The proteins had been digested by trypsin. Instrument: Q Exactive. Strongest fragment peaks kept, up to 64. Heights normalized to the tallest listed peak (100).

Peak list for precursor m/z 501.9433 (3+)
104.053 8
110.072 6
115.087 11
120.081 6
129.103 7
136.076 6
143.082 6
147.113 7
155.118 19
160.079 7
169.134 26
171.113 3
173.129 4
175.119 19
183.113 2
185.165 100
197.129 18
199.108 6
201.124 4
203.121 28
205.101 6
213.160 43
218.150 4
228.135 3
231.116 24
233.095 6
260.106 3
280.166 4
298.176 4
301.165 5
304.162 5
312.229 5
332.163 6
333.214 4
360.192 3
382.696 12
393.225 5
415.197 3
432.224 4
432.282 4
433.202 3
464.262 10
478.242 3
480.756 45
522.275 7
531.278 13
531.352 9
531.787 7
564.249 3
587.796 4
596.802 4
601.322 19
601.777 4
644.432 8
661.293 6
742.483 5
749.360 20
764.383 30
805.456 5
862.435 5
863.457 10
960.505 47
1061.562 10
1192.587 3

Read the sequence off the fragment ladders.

Precursor neutral mass is 1502.808 Da (m/z 501.9433, charge state 3+).

y series read C-terminus first; origin at water plus a proton (19.018):
y1 175.119: +156.101 = R
y3 393.225: +218.106 = a gap consistent with A + F
y4 464.262: +71.037 = A
y5 601.322: +137.060 = H
y6 764.383: +163.061 = Y
y7 863.457: +99.074 = V
y8 960.505: +97.048 = P
y9 1061.562: +101.057 = T
y10 1192.587: +131.025 = M
From the end of the y ladder to the whole peptide (MH+): 311.23 = a gap of unknown composition

From the N-terminus, the b series, with one proton (1.007) as its origin:
b2 213.160: +212.153 = a gap consistent with L/I + V
b3 312.229: +99.069 = V

What the steps support is <gap 212.153>VMTPVYHA<gap 218.106>R; they leave the rest open.

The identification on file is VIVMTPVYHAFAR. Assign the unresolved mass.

Gap 212.153 -> VI (212.152)
Gap 218.106 -> FA (218.106)
Whole peptide: calculated 1502.807 Da, measured 1502.808.

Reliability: 99%
Ions assigned: a2 185.165, y8 960.505, y8++ 480.756, b2 213.160, y6 764.383, int(VM-CO) 203.121, int(PV-CO) 169.134, int(VM) 231.116, y5 601.322, y1 175.119, int(PV) 197.129, y9++ 531.278, y6++ 382.696, y9 1061.562, y4 464.262, y7 863.457, immonium M 104.053, y9-H2O++ 522.275, immonium F 120.081, int(MT-CO) 205.101, int(VMT) 332.163, int(MT) 233.095, immonium H 110.072, immonium Y 136.076, int(TP) 199.108, y3 393.225, y5++ 301.165, b3 312.229, int(TPV-H2O) 280.166, y10++ 596.802, int(TPV) 298.176, y10-H2O++ 587.796, int(PVY) 360.192, y10 1192.587, int(TP-CO) 171.113
Probably mixed in: RYASVGDIIVVSVK (3+, m/z 502.63): y1 147.113, y3 333.214, y4 432.282, b4 478.242, y5 531.352, y6 644.432, b7 749.360